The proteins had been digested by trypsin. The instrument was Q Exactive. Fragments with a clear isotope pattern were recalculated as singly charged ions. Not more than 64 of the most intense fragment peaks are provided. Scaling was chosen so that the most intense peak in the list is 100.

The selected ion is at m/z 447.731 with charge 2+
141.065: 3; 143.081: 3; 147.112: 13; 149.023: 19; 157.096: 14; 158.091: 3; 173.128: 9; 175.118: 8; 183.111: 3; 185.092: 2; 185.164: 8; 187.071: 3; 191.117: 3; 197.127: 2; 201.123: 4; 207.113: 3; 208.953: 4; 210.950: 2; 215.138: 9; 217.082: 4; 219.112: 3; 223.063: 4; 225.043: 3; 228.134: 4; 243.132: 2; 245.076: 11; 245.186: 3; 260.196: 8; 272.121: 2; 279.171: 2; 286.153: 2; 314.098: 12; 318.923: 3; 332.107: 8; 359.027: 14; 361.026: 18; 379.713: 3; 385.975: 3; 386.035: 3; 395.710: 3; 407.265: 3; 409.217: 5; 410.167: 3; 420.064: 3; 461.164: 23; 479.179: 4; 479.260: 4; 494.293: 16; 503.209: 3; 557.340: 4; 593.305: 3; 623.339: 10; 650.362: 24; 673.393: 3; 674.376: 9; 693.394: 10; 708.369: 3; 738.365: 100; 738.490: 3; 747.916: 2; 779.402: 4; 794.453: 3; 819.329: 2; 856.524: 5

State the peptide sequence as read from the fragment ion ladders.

The precursor appears at m/z 447.731 with charge 2+; its neutral mass is 893.447 Da.

y ions, from the C-terminus, starting at water plus a proton (19.018):
y1 147.112: +128.094 = K
y2 260.196: +113.084 = L/I
y3 407.265: +147.069 = F
y4 494.293: +87.028 = S
y5 623.339: +129.046 = E
y6 738.365: +115.026 = D
The whole peptide (MH+) lies 156.09 above the last y ion, matching possibly R, or G + V (order not shown)

b ladder, starting at 1.007 for a proton, read from the N-terminus:
b? 157.096: +156.089 = possibly R, or G + V (order not shown)
b? 272.121: +115.025 = D

These singly charged ions give only part of the sequence: {156.089}DESFLK. Any L could be I.

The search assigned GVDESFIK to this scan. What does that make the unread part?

156.089: GV, 156.090 by calculation
Total: 893.449 Da calculated, 893.447 Da from the precursor.

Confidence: 0.99
Fragment ions: 147.112 y1, 157.096 b2, 260.196 y2, 272.121 b3, 314.098 int. DES-H2O, 332.107 int. DES, 407.265 y3, 479.179 int. DESF, 494.293 y4, 623.339 y5, 738.365 y6